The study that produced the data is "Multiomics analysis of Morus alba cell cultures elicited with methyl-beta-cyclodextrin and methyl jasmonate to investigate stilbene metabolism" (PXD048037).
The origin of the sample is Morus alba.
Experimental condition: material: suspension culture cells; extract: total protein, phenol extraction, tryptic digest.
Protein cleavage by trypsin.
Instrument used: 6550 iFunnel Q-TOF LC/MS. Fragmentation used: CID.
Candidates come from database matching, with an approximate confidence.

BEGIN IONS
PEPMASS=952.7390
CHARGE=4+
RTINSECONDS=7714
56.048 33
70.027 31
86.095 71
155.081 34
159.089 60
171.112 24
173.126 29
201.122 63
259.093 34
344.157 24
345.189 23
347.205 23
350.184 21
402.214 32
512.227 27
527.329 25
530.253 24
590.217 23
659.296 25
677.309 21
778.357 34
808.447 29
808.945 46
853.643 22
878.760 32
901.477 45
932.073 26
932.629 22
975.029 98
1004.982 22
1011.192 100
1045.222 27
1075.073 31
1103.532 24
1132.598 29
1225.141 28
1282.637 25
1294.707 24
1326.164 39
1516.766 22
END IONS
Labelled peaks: 1294.707: y13, 808.447: y16++ +IAH, 901.477: y17++ +W, 975.029: y18++ +F, 1075.073: y20++ +SI, 1225.141: y22++ +WN, 1282.637: y23++ +D, 1326.164: y24++ +S, 1011.192: y28+++, 201.122: b2 +SL, 173.126: a2, 155.081: PG internal, 171.112: LG internal, 347.205: AFK internal, 86.095: imm L/I, 159.089: imm W, 808.945: y16++ isotope
First choice: SLTEAFKPLGISDWNSIFWIAHPGGPAILDQVEAK - strong
Modified residues: none
Molecular formula: C178H267N43O50
Monoisotopic mass: 3806.9672 Da
Residues the ladder does not order: S1-L2, T3-K7, P8-I11, W14-N15, S16-I17, I20-H22, P23-K35